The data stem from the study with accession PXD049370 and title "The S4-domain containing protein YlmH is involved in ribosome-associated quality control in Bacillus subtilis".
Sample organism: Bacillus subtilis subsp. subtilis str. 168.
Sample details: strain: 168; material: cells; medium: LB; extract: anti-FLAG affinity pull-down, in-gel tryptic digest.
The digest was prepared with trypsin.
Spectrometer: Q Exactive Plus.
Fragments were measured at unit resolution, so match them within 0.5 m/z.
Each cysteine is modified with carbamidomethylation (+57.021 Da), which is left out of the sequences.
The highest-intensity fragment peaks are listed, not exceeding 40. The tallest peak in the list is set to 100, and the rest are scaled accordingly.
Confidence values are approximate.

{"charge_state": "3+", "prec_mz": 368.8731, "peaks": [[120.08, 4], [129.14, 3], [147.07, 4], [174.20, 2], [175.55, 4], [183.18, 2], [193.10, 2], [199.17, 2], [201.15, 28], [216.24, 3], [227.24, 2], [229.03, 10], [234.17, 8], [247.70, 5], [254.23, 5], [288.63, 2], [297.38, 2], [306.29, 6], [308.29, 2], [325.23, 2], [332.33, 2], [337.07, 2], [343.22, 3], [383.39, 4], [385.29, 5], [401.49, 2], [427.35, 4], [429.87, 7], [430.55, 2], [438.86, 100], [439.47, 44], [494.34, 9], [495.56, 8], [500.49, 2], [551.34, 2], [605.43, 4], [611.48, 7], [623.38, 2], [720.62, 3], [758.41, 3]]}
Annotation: {"147.07": "y1", "234.17": "y2", "174.20": "y3++", "494.34": "y4", "247.70": "y4++", "623.38": "y5", "720.62": "y6", "438.86": "y7++", "229.03": "b2", "385.29": "b3", "611.48": "b5", "306.29": "b5++", "758.41": "b6", "129.14": "y1-H2O", "216.24": "y2-H2O", "201.15": "a2", "120.08": "F immonium"}
Call: DLRPEFLSK
ID confidence: 99%
Chemical formula: C50H81N13O15; Calculated mass: 1103.5975 Da; Error: -0.0 ppm; Bonds covered: 7 of 8; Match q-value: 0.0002; Neutral mass: 1103.597 Da; Residues whose order the peaks leave open: D1-L2